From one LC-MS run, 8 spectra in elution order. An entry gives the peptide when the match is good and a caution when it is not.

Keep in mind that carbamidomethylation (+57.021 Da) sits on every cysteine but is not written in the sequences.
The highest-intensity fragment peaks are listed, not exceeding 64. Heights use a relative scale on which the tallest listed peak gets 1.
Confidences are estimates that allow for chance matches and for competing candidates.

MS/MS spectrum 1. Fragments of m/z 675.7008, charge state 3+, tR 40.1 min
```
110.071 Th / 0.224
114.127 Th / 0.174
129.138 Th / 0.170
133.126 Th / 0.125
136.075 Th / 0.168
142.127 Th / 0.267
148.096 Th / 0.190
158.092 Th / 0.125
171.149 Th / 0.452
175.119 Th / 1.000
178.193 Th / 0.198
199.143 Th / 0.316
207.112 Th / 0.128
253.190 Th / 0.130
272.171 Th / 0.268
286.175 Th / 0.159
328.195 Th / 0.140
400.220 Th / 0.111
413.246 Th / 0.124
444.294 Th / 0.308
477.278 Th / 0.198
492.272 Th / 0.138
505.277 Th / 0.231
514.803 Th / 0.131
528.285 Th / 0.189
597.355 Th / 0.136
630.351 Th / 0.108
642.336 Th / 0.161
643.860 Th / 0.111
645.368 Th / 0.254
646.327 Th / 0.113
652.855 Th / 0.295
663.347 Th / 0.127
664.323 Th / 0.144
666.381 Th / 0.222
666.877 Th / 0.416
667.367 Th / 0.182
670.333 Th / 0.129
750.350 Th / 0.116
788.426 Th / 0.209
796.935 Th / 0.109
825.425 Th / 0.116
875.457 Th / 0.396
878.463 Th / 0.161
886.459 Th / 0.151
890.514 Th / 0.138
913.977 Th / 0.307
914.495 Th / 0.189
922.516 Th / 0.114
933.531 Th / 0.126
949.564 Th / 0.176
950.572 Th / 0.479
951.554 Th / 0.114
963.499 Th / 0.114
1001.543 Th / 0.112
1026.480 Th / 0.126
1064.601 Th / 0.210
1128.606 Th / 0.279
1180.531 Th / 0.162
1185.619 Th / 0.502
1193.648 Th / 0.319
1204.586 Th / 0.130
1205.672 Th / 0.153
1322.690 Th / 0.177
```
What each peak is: 110.071 imm. H; 136.075 imm. Y; 158.092 y1-NH3; 171.149 a2; 175.119 y1; 199.143 b2; 328.195 y3-NH3; 444.294 y4; 505.277 internal AYNK(me2); 788.426 y7; 796.935 y15^2+; 875.457 y8; 878.463 y16^2+; 913.977 y17^2+; 963.499 y18^2+; 1128.606 y11; 1185.619 y12; 1322.690 y13
Shortlist:
1. VVAYNK(me2)HGPGVSTQDVAVR [very likely, 85%]
Mods: dimethylation on K6; Molecular formula: C89H145N27O27; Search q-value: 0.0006; Taxon: Mus musculus

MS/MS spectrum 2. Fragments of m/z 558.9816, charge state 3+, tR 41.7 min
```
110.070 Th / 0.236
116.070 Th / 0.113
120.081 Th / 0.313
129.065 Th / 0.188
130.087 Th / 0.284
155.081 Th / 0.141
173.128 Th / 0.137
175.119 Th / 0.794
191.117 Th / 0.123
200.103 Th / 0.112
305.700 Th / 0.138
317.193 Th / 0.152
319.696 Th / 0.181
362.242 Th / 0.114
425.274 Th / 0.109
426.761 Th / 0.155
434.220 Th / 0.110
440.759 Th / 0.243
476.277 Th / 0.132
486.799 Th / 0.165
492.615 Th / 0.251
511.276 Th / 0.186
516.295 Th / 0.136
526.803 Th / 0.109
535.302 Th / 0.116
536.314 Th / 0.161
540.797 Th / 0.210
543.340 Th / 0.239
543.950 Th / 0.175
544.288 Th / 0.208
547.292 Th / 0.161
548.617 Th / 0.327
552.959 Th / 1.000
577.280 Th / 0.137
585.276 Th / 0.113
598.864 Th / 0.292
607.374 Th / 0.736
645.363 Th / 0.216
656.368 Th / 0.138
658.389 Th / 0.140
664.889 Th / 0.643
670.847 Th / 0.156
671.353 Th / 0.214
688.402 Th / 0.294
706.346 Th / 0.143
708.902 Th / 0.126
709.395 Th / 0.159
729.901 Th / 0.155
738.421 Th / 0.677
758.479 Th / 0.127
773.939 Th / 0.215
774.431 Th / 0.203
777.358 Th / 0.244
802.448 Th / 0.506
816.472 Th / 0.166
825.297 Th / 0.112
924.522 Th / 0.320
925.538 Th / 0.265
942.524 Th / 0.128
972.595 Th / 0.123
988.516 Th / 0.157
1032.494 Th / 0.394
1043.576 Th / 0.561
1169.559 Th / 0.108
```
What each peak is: 120.081 imm. F; 129.065 b2; 175.119 y1; 200.103 b3; 486.799 y8^2+; 492.615 y12^3+; 516.295 y13^3+; 535.302 y14^3+; 543.340 y9^2+; 598.864 y10-NH3^2+; 607.374 y10^2+; 656.368 y11-NH3^2+; 664.889 y11^2+; 688.402 y6; 729.901 y12-NH3^2+; 738.421 y12^2+; 773.939 y13^2+; 802.448 y14^2+; 816.472 y7; 972.595 y8
Shortlist:
1. AGAFDQLK(me2)QNATK(me2)AR [very likely, 90%]
Mods: dimethylation on K8 and dimethylation on K13; Molecular formula: C73H123N23O22; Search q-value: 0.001

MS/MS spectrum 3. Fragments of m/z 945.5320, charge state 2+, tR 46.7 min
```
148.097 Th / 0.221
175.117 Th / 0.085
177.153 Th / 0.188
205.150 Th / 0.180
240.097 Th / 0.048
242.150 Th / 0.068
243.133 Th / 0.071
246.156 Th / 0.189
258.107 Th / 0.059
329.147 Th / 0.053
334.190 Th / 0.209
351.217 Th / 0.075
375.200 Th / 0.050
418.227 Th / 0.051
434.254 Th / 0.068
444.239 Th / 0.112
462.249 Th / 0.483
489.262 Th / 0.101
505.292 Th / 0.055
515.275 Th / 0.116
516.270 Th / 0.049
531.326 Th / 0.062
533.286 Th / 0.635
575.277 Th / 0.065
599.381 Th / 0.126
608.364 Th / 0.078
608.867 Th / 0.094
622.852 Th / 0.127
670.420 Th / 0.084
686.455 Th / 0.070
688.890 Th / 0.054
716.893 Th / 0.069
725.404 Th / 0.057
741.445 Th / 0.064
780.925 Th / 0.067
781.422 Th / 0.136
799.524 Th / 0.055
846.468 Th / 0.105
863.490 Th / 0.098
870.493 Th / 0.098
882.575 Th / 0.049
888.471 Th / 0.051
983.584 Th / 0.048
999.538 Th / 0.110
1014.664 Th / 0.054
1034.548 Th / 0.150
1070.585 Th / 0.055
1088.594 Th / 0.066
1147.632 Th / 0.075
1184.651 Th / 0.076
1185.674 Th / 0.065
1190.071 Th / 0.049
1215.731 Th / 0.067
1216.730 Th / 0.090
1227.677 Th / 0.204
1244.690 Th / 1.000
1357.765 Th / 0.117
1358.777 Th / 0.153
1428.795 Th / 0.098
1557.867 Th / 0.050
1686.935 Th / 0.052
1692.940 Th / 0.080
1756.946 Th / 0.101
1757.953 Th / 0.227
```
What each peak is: 175.117 y1; 177.153 a2; 205.150 b2; 240.097 internal EQ-H2O; 246.156 y2; 258.107 internal EQ; 329.147 internal AEQ; 334.190 b3; 375.200 y3; 434.254 a4; 444.239 b4-H2O; 462.249 b4; 489.262 y9^2+; 505.292 a5; 515.275 b5-H2O; 533.286 b5; 575.277 y5; 599.381 internal PLGNGK(me2+4); 622.852 y12^2+; 725.404 b7-H2O; 846.468 y8-NH3; 863.490 y8; 1034.548 y10; 1147.632 y11; 1227.677 y12-NH3; 1244.690 y12; 1357.765 y13; 1358.777 y13 M+1; 1428.795 y14; 1756.946 y17
Shortlist:
1. (me2+4)-TAEQALPLGNGK(me2+4)AAEEAR [very likely, 90%]
Mods: a deuterated dimethyl label on the N-terminus and a deuterated dimethyl label on K12; Molecular formula: C80H128[2H]8N24O28; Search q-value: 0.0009; Taxon: Mus musculus

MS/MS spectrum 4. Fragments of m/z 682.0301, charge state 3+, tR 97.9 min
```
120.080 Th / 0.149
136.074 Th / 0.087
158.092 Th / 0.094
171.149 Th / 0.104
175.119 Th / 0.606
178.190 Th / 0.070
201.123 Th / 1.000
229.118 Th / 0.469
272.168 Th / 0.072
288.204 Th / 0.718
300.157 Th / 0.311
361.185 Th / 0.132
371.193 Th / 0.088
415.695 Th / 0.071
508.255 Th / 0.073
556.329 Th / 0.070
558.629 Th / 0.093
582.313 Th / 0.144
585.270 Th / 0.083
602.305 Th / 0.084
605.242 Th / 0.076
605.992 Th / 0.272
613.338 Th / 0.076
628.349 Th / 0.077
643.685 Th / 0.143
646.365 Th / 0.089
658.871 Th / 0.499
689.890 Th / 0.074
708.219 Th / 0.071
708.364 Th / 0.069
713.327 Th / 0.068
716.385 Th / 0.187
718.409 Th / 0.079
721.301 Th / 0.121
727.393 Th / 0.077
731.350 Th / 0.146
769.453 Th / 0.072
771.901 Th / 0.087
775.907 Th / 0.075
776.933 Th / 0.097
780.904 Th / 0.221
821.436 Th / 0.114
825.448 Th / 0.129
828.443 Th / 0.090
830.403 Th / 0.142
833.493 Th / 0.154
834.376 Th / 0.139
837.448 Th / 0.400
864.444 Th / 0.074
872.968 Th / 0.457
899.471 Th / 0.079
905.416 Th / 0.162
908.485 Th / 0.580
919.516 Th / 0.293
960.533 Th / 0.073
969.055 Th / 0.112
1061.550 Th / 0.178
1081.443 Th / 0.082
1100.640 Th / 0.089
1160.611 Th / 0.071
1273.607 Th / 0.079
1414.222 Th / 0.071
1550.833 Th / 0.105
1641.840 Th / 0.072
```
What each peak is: 158.092 y1-NH3; 175.119 y1; 201.123 a2; 229.118 b2; 300.157 b3; 361.185 y3; 371.193 b4; 582.313 y15^3+; 605.992 y16^3+; 643.685 y17^3+; 658.871 y11^2+; 716.385 y12^2+; 721.301 y6; 771.901 y13-H2O^2+; 780.904 y13^2+; 828.443 y14-H2O^2+; 834.376 y7; 837.448 y14^2+; 872.968 y15^2+; 905.416 y8; 908.485 y16^2+; 1061.550 y9; 1160.611 y10
Shortlist:
1. DLAALEDK(me2)VK(me2)ALCAEADR [very likely, 90%]
Mods: dimethylation on K8 and dimethylation on K10; Molecular formula: C87H150N24O30S; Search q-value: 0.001; Taxon: Mus musculus

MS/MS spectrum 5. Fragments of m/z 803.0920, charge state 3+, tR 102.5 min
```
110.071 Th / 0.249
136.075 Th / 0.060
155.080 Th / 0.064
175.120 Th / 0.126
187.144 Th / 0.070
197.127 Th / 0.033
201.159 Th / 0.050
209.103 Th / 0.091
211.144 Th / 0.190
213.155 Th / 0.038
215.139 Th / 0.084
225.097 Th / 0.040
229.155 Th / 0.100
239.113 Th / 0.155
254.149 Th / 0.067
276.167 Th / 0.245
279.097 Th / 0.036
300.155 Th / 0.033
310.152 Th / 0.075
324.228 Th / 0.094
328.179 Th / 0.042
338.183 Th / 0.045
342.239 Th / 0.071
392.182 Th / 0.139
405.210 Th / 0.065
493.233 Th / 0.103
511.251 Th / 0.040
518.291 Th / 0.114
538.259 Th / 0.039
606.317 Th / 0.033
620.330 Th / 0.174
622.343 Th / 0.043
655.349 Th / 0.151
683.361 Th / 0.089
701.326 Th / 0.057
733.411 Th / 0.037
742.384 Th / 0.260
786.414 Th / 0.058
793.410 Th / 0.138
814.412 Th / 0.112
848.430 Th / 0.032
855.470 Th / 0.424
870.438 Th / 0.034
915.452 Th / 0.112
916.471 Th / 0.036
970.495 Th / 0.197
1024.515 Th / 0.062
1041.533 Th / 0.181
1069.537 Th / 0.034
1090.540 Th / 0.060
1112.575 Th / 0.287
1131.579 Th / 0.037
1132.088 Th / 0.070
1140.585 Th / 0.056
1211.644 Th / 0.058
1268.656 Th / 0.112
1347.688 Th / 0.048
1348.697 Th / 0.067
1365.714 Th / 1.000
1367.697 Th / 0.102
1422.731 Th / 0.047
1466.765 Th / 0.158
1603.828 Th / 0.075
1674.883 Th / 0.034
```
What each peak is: nothing assigned
Shortlist: no confident match

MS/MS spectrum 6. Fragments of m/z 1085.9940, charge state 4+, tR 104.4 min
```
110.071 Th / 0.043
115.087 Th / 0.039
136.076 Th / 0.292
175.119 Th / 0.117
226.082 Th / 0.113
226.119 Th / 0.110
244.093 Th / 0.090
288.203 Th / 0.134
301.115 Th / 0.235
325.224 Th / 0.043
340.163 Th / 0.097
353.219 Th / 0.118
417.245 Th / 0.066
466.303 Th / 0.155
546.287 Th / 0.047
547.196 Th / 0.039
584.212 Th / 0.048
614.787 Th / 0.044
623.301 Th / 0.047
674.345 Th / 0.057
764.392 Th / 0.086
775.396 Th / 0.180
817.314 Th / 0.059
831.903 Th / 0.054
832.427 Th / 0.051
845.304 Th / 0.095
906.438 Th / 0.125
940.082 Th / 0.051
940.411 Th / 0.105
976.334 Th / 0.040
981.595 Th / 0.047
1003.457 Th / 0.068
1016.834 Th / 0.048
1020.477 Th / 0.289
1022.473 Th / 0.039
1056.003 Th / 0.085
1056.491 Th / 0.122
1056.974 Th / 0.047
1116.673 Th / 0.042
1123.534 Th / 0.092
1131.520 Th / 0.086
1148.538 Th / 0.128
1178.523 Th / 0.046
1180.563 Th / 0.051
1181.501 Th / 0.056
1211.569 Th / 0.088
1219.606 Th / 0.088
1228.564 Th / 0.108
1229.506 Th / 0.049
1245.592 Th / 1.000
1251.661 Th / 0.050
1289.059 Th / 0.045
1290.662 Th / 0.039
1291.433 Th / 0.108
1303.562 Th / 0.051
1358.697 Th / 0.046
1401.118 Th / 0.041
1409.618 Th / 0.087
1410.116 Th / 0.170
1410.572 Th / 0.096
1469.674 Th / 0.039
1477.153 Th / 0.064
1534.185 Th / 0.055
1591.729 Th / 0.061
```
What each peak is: nothing assigned
Shortlist: unknown

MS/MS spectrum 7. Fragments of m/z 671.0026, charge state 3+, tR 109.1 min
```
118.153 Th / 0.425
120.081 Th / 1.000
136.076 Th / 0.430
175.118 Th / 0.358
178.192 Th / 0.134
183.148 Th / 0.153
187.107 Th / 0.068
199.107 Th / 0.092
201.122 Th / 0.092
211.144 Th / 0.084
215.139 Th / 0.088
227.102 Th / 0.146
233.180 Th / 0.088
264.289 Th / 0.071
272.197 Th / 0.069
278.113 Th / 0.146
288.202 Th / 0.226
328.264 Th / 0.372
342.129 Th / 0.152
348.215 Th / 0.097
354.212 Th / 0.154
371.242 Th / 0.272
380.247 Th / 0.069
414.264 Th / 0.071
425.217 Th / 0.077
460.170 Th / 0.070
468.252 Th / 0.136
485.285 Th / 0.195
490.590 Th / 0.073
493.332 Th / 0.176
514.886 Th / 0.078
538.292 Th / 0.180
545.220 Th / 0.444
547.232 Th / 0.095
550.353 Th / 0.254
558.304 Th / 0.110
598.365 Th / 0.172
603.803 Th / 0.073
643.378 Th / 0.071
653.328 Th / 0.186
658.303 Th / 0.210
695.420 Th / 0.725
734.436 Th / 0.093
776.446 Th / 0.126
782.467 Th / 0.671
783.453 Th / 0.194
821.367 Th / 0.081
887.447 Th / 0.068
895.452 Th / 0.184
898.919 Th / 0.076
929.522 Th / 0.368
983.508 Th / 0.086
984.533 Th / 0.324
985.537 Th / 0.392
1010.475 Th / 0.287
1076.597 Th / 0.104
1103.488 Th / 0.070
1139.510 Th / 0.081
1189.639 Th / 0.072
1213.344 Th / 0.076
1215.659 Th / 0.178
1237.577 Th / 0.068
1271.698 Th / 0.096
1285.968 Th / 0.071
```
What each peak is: 120.081 imm. F; 136.076 imm. Y; 175.118 y1; 183.148 internal PL-CO; 211.144 internal PL; 278.113 internal YN; 348.215 y6^2+; 354.212 y3-NH3; 371.242 y3; 468.252 y4-NH3; 485.285 y4; 545.220 b5; 598.365 y5; 658.303 b6; 695.420 y6; 782.467 y7; 821.367 b7; 929.522 y8; 1076.597 y9
Shortlist:
1. ATEND(me)IYNFFSPLNPVR [toss-up, 45%]
2. ATE(me)NDIYNFFSPLNPVR [long shot, 35%]

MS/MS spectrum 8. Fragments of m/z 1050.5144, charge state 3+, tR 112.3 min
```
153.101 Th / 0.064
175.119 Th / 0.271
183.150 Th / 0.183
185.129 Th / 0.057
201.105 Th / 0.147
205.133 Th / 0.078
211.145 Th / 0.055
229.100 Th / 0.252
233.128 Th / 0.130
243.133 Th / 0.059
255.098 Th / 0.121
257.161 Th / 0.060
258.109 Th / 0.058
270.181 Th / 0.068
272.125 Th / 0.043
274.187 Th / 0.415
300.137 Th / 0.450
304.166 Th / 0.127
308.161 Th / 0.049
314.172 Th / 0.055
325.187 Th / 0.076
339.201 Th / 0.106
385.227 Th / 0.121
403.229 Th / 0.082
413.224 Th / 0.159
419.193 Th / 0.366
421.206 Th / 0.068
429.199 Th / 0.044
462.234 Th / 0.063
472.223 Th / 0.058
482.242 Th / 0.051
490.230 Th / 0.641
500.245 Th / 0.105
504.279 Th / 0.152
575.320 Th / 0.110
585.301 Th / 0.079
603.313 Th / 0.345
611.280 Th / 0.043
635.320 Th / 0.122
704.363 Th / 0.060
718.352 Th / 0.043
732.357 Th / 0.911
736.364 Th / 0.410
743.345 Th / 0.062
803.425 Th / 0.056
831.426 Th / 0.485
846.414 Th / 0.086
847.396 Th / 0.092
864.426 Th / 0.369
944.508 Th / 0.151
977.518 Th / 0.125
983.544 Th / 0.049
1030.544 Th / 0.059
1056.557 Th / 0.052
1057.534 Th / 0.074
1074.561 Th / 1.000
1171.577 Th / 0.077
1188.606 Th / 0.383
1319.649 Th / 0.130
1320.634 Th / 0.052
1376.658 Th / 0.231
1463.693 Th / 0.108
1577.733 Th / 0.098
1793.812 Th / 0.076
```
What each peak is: nothing assigned
Shortlist: no reliable match

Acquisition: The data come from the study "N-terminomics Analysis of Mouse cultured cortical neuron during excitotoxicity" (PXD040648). Taxonomy: Mus musculus. Recorded for this sample: strain: C57BL/6; material: primary cortical neurons (embryonic, 7 days in vitro); medium: neurobasal medium with B27; extract: N-terminal peptide enrichment (TAILS); fraction: fraction 2. Enzyme used for proteolysis: trypsin. Measured on LTQ Orbitrap (HCD).